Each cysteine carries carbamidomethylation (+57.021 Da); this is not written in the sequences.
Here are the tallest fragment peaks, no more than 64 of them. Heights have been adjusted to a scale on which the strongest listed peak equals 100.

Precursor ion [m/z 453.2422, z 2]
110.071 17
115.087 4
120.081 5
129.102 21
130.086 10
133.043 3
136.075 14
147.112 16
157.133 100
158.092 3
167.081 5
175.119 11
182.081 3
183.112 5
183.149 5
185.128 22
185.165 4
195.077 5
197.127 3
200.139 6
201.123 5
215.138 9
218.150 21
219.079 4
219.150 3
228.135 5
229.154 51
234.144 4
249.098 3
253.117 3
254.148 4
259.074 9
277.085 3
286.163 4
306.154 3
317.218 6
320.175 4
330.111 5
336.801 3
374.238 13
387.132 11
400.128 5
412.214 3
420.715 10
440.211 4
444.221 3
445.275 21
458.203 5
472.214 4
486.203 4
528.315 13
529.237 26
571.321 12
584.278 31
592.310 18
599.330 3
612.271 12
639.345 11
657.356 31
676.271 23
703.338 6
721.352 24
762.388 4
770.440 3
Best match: ALEM(+15.99)AGVAK - 0.99
Mods: oxidation on M4
Chemical formula: C38H68N10O13S
Calculated monoisotopic mass: 904.4688 Da
Mass error: +1.2 ppm
Bonds covered: 7 of 8
Matched peaks: {"a2": 157.13, "y7-64": 657.36, "y7": 721.35, "b2": 185.13, "y5": 445.28, "y1-18": 129.10, "y2": 218.15, "y6": 592.31, "y1": 147.11, "y6-64": 528.32, "y4": 374.24, "y1-17": 130.09, "y2-18": 200.14, "y7-18": 703.34, "y3": 317.22, "y2-17": 201.12, "internal AGV": 228.14, "y8-64": 770.44}

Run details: Digestion: trypsin. Note that the data were acquired on Q Exactive with HCD fragmentation.